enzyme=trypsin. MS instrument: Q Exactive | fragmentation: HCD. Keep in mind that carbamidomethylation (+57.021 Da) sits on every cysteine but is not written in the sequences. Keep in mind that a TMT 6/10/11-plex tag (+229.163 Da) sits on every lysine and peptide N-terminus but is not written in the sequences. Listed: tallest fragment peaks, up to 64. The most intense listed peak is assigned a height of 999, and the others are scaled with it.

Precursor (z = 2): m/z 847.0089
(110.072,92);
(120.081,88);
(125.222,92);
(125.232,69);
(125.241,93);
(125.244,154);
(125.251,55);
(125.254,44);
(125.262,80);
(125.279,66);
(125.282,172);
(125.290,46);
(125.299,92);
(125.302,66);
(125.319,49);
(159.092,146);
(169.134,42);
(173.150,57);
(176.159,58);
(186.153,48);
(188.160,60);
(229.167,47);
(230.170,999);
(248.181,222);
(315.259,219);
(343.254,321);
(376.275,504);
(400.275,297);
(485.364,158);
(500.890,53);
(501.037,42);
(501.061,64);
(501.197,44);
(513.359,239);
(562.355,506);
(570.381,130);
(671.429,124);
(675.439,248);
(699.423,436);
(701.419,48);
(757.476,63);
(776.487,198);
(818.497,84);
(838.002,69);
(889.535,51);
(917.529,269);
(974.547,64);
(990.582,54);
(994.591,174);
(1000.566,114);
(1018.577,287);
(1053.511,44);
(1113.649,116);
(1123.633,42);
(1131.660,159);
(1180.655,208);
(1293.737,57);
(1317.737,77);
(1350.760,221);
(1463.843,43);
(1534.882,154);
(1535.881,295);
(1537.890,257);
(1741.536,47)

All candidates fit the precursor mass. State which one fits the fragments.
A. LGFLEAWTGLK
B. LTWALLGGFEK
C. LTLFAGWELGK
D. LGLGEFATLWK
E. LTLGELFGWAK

D
Match counts for b and y ions: 6 for A, 5 for B, 5 for C, 18 for D and 4 for E.

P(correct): 99%
Assignments: 120.081 [imm F] | 159.092 [imm W] | 230.170 [intact tag] | 315.259 [a1] | 343.254 [b1] | 376.275 [y1] | 400.275 [b2] | 485.364 [a3] | 513.359 [b3] | 562.355 [y2] | 570.381 [b4] | 671.429 [a5] | 675.439 [y3] | 699.423 [b5] | 776.487 [y4] | 838.002 [prec-H2O++] | 889.535 [a7] | 917.529 [b7] | 990.582 [a8] | 994.591 [y6] | 1000.566 [b8-H2O] | 1018.577 [b8] | 1113.649 [b9-H2O] | 1123.633 [y7] | 1131.660 [b9] | 1180.655 [y8] | 1293.737 [y9] | 1317.737 [b10] | 1350.760 [y10]